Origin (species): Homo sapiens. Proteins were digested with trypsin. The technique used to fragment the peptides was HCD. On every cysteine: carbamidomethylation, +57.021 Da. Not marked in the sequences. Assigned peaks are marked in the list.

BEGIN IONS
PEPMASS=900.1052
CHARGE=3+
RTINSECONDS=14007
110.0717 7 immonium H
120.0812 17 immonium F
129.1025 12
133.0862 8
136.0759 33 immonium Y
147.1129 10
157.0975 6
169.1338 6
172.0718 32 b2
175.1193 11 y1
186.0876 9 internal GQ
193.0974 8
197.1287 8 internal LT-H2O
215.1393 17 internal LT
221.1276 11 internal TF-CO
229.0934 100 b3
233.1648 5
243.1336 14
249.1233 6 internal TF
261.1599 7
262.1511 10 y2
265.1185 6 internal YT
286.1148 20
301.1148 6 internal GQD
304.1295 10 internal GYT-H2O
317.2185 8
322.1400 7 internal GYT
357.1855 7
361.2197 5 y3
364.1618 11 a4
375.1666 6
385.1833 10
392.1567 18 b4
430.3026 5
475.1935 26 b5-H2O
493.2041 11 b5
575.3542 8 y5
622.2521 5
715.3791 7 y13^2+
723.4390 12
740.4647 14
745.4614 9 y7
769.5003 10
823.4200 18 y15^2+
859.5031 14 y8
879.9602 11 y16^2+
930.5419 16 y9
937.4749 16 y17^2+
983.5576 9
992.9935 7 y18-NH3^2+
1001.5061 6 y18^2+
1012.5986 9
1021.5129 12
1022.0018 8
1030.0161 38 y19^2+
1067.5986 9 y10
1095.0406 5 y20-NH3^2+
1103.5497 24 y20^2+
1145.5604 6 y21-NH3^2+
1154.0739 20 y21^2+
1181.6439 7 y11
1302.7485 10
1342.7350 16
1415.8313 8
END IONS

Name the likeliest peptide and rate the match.
- [Carbamyl]-GAGYTFGQDISETFNHANGLTLVSR (99%)

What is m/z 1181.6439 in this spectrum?
It is y11 at m/z 1181.6439: the last 11 residues (NHANGLTLVSR), charge 1+.

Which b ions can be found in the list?
b2, b3, b4 and b5.

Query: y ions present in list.
y1, y2, y3, y5, y7, y8, y9, y10, y11, y13, y15, y16, y17, y18, y19, y20 and y21.